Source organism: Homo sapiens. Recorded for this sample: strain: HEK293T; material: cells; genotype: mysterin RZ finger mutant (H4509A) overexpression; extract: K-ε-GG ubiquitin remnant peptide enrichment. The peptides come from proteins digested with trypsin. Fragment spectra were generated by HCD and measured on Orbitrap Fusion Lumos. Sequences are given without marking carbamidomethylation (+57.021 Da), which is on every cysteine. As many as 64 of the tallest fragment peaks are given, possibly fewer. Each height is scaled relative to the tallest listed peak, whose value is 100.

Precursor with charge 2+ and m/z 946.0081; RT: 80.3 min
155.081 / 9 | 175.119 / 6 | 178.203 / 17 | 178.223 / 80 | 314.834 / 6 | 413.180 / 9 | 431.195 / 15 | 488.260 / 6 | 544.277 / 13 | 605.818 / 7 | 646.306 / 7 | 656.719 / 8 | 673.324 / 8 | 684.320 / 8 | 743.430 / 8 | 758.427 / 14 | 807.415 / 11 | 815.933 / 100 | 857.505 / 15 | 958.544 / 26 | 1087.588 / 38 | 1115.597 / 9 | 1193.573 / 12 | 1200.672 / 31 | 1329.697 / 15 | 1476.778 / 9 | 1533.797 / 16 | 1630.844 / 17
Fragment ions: 175.119 y1 +R, 758.427 y5, 857.505 y6 +V, 958.544 y7 +T, 1087.588 y8 +E, 1200.672 y9 +I, 1476.778 y11 +FE, 1533.797 y12 +G, 1630.844 y13 +P, 815.933 y13²⁺, 807.415 y13-NH3²⁺, 155.081 internal-PG, 431.195 internal-PGFE, 544.277 internal-PGFEI, 673.324 internal-PGFEIE
Match: LFPGFEIETVK[+114.0429]NNLR
Reliability: 0.99
PTMs: a diglycine remnant of ubiquitin on K11
Elemental formula: C86H135N23O25
Monoisotopic mass: 1889.9999 Da
Backbone bonds with an ion: 9 of 14
Protein: Asparagine synthetase [glutamine-hydrolyzing] (ASNS, P08243)
Protein's organism: Homo sapiens